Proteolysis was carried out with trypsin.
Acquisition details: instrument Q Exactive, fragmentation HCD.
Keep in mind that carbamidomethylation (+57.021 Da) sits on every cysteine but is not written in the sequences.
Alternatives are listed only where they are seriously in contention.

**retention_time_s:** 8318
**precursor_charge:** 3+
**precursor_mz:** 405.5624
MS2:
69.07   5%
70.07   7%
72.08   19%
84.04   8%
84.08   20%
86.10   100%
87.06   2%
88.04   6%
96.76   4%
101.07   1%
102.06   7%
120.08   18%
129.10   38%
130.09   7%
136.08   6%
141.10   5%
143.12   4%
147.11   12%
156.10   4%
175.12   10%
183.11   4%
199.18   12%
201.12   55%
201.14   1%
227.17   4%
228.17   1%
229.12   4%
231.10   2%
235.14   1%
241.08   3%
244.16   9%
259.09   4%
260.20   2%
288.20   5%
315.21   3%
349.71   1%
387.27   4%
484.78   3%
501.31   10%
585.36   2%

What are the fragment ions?
175.12 -> y1 +R, 288.20 -> y2 +L, 387.27 -> y3 +V, 501.31 -> y4 +N, 315.21 -> y5++ +K, 229.12 -> b2 +DI, 484.78 -> y8-H2O++, 88.04 -> a1, 201.12 -> a2, 228.17 -> internal VK, 231.10 -> internal EE-CO, 241.08 -> internal EE-H2O, 259.09 -> internal EE, 72.08 -> imm V, 84.04 -> imm E-H2O, 84.08 -> imm K-NH3, 86.10 -> imm L/I, 87.06 -> imm N, 102.06 -> imm E

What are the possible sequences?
{"DIEEVKNVLR": 0.99}

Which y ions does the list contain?
y1, y2, y3, y4 and y5.

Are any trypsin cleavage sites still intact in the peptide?
1 missed, following K6.

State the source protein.
E1 ubiquitin-activating enzyme (TRIADDRAFT_25768, B3RWM5, Trichoplax adhaerens), residues 740 to 749.